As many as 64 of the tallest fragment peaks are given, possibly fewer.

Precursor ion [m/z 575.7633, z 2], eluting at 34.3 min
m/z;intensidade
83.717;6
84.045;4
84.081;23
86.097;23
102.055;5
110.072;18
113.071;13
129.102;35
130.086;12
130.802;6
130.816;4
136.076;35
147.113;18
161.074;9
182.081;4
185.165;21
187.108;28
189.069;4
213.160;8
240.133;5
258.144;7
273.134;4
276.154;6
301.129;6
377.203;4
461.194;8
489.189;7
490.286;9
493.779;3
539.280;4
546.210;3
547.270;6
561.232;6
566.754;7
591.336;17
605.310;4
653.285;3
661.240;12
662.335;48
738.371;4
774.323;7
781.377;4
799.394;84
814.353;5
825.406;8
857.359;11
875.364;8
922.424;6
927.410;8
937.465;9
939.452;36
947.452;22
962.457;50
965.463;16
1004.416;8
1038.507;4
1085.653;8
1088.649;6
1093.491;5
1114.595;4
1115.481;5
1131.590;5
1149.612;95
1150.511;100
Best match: GMYHGDLTEK (confidence 99%)
Mods: none; Monoisotopic mass: 1149.5125 Da; Backbone bonds with an ion: 9 of 9; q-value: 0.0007; From protein: TBC1 domain family member 9B (TBC1D9B, Q66K14); Taxon: Homo sapiens; Observed mass: 1149.512 Da; Order taken from the database: none
Assignments:
1150.511,prec
799.394,y7
962.457,y8
662.335,y6
129.102,y1-H2O
136.076,imm Y
86.097,imm L/I
84.081,imm K-NH3
147.113,y1
110.072,imm H
661.240,b6
130.086,y1-NH3
857.359,b8-H2O
161.074,a2
490.286,y4
461.194,a4
1004.416,b9
875.364,b8
774.323,b7
566.754,prec-H2O++
258.144,y2-H2O
489.189,b4
276.154,y2
301.129,int(YH)
1093.491,y9
102.055,imm E
377.203,y3
189.069,b2
781.377,y7-H2O
273.134,int(YH-CO)
84.045,imm E-H2O
605.310,y5
546.210,b5

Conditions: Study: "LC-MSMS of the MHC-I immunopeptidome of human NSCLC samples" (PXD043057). The sample material stems from Homo sapiens. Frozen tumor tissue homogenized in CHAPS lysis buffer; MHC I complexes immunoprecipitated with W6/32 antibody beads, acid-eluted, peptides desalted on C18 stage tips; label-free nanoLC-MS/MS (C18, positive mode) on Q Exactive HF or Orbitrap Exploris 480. Protease treatment was omitted before the peptides were measured.